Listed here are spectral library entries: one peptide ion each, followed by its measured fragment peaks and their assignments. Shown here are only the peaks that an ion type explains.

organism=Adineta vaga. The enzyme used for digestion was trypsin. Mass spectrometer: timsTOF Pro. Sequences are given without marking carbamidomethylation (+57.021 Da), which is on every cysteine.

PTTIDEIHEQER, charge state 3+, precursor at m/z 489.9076
[340.152,4] <internal IDE-H2O>
[349.664,29] <y5++>
[358.163,5] <internal IDE>
[432.220,22] <y3>
[459.209,10] <internal TIDE>
[483.905,5] <prec-H2O+++>
[510.252,4] <b5-H2O>
[519.239,4] <y8-H2O++>
[524.210,7] <internal HEQE>
[528.243,35] <y8++>
[528.270,11] <b5>
[543.255,10] <y4-H2O>
[544.242,6] <y4-NH3>
[561.261,54] <y4>
[584.780,5] <y9++>
[585.285,7] <y9++ 13C>
[626.304,5] <y10-H2O++>
[635.306,21] <y10++>
[657.314,8] <b6>
[676.827,5] <y11-H2O++>
[677.331,6] <y11-H2O++ 13C>
[680.316,5] <y5-H2O>
[681.296,13] <y5-NH3>
[685.838,13] <y11++>
[698.321,100] <y5>
[811.406,41] <y6>
[922.435,8] <y7-H2O>
[923.424,9] <y7-NH3>
[940.450,27] <y7>
[1055.476,68] <y8>
[1168.552,9] <y9>
P(correct): 99%

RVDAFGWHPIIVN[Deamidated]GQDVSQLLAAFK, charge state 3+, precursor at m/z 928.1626
[294.179,6] <y2>
[485.239,36] <b8++>
[590.310,65] <b10++>
[637.844,6] <b11-H2O++>
[646.851,80] <b11++>
[662.420,7] <y6>
[696.384,100] <b12++>
[745.394,9] <b13-NH3++>
[745.898,11] <y14++>
[753.894,38] <b13++>
[754.397,39] <b13++ 13C>
[782.406,6] <b14++>
[802.434,8] <y15++>
[804.418,11] <a7>
[832.410,40] <b7>
[846.439,13] <b15++>
[877.514,11] <y8>
[907.510,17] <y17++>
[922.495,11] <prec-NH3+++>
[969.466,49] <b8>
[970.466,54] <b8 13C>
[1061.029,7] <b19++>
[1061.530,12] <b19++ 13C>
[1117.557,8] <b20++>
[1391.730,15] <y13>
P(correct): 99%

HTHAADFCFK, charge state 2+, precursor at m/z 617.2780
[239.114,9] <b2>
[294.184,41] <y2>
[317.140,8] <b6++>
[358.162,6] <b3-H2O>
[395.170,7] <internal HAAD>
[447.210,19] <b4>
[454.216,10] <y3>
[461.686,9] <b8-H2O++>
[470.693,11] <b8++>
[498.225,41] <y8++>
[518.251,13] <b5>
[548.748,26] <y9++>
[601.281,46] <y4>
[608.273,100] <prec-H2O++>
[615.258,14] <b6-H2O>
[633.277,10] <b6>
[716.311,7] <y5>
[762.335,9] <b7-H2O>
[780.352,22] <b7>
[787.346,44] <y6>
[858.384,54] <y7>
[922.368,9] <b8-H2O>
[940.375,20] <b8>
[978.418,6] <y8-NH3>
[995.441,57] <y8>
[1096.483,15] <y9>
P(correct): 99%

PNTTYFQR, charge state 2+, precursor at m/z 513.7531
[212.103,8] <b2>
[296.123,3] <b3-NH3>
[303.176,4] <y2>
[313.153,6] <b3>
[433.221,3] <y3-NH3>
[450.248,18] <y3>
[456.720,5] <y7-NH3++>
[504.749,14] <prec-H2O++>
[559.252,5] <b5-H2O>
[596.284,4] <y4-NH3>
[613.309,51] <y4>
[714.359,45] <y5>
[724.336,3] <b6>
[797.394,4] <y6-H2O>
[798.374,3] <y6-NH3>
[815.407,93] <y6>
[911.438,16] <y7-H2O>
[912.422,29] <y7-NH3>
[929.444,100] <y7>
P(correct): 99%

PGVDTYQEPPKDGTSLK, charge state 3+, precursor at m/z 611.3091
[260.198,5] <y2>
[355.163,5] <internal QEP>
[369.178,33] <b4>
[421.175,6] <internal YQE>
[448.277,5] <y4>
[452.217,18] <b5-H2O>
[470.226,30] <b5>
[471.767,59] <y9++>
[505.300,7] <y5>
[508.206,10] <internal DTYQ>
[518.227,7] <internal YQEP>
[522.223,5] <internal TYQE>
[615.281,12] <b6-H2O>
[620.331,16] <y6>
[633.290,23] <b6>
[664.308,7] <b12++>
[681.846,8] <y12++>
[732.380,11] <y13++>
[734.348,7] <b14-H2O++>
[743.343,5] <b14++>
[748.420,13] <y7>
[761.345,11] <b7>
[781.376,7] <y14-NH3++>
[789.885,12] <y14++>
[830.920,6] <y15-NH3++>
[839.422,15] <y15++>
[845.472,42] <y8>
[867.931,30] <y16++>
[872.376,12] <b8-H2O>
[890.389,39] <b8>
[924.519,8] <y9-H2O>
[925.518,8] <y9-H2O 13C>
[942.524,100] <y9>
[987.444,5] <b9>
[988.445,5] <b9 13C>
[1053.557,9] <y10-H2O>
[1071.580,14] <y10>
P(correct): 99%